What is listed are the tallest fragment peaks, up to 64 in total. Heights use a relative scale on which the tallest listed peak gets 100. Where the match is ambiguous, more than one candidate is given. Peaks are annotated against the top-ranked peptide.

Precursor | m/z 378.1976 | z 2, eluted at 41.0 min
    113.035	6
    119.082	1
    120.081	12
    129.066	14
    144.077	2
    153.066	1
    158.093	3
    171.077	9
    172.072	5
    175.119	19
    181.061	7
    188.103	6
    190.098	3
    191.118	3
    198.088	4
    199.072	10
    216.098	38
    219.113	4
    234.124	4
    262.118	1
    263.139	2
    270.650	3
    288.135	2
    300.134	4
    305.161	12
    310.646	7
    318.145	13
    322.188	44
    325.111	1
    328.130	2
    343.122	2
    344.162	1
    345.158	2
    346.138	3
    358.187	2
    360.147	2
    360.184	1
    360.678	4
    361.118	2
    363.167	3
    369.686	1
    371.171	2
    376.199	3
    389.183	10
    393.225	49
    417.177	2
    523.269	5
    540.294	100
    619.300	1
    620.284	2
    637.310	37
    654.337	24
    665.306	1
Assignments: 175.119: y1, 322.188: y2, 393.225: y3, 540.294: y4, 270.650: y4 2+, 654.337: y5, 216.098: b2, 363.167: b3, 158.093: y1-NH3, 305.161: y2-NH3, 376.199: y3-NH3, 523.269: y4-NH3, 637.310: y5-NH3, 198.088: b2-H2O, 199.072: b2-NH3, 345.158: b3-H2O, 346.138: b3-NH3, 417.177: b4-NH3, 188.103: a2, 369.686: precursor-NH3 2+, 191.118: FA-CO internal, 219.113: FA internal, 234.124: NF-CO internal, 262.118: NF internal, 120.081: immonium F
Proposed peptides:
1. TNFAFR | confident
Source protein: Afamin (AFM, P43652)
Location: 501-506
Organism: Homo sapiens

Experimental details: The analysed material came from Homo sapiens. Proteins were digested with trypsin. Fragmented using HCD.